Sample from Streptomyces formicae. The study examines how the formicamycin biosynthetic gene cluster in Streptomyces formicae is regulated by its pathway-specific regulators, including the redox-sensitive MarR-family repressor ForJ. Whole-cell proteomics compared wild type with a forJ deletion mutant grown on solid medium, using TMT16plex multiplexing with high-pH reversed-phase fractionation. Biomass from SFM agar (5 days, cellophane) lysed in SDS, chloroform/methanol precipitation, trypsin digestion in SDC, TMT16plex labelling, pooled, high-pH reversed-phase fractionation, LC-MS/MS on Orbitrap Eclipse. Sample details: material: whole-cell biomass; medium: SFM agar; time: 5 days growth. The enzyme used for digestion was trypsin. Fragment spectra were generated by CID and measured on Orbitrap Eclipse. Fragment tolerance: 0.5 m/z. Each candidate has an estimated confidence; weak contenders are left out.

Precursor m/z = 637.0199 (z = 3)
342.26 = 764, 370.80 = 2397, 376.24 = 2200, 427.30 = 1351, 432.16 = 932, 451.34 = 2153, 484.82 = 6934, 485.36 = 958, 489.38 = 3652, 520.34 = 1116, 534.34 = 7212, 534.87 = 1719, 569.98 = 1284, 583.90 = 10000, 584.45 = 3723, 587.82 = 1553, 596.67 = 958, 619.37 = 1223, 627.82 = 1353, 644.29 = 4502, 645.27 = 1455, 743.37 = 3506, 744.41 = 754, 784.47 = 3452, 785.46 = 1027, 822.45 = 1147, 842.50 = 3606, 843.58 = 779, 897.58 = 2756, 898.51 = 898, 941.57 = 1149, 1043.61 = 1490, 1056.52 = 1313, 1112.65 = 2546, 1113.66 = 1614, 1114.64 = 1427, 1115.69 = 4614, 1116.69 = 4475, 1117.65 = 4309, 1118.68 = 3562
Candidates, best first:
#1 (+304.21)-LAGHGLDVVVPDEAGR	99%
Modifications: a TMTpro tag on the N-terminus
Formula: C77[13C]7H138N22[15N]2O26
Share of listed intensity explained: 49%
Bond coverage: 9 of 15
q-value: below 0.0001
Species: Streptomyces formicae
Order taken from the database: L1-A2, G3-H4, P11-D12, E13-R16
Labelled peaks:
342.26 → b(4)++
370.80 → b(5)++
427.30 → b(6)++
432.16 → y(4)
484.82 → b(7)++
489.38 → b(2)
534.34 → b(8)++
583.90 → b(9)++
644.29 → y(6)
645.27 → y(6) isotope
743.37 → y(7)
744.41 → y(7) isotope
842.50 → y(8)
843.58 → y(8) isotope
941.57 → y(9)
1056.52 → y(10)